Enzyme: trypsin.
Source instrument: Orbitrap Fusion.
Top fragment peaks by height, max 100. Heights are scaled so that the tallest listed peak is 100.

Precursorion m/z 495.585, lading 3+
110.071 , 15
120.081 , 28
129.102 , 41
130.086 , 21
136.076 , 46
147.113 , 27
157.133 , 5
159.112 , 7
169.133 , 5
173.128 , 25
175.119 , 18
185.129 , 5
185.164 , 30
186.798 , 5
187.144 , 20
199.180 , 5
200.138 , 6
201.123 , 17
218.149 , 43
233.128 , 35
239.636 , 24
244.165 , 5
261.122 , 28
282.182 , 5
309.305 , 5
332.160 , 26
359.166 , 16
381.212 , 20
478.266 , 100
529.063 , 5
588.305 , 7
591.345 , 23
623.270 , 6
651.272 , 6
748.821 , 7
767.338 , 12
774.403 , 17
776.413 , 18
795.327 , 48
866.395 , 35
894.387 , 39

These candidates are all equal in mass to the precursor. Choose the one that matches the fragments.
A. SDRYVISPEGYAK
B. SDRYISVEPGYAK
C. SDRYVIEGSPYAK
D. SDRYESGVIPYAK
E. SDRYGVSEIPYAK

Choice D (SDRYESGVIPYAK). The matched b and y ions number 4 for A, 4 for B, 6 for C, 10 for D and 8 for E.

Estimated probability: 99%
Interpreted peaks: 147.113 (y1); 218.149 (y2); 381.212 (y3); 478.266 (y4); 239.636 (y4++); 591.345 (y5); 359.166 (b3); 651.272 (b5); 795.327 (b7); 894.387 (b8); 129.102 (y1-H2O); 130.086 (y1-NH3); 200.138 (y2-H2O); 201.123 (y2-NH3); 866.395 (a8); 233.128 (PY-CO internal); 261.122 (PY internal); 332.160 (PYA internal); 136.076 (imm Y)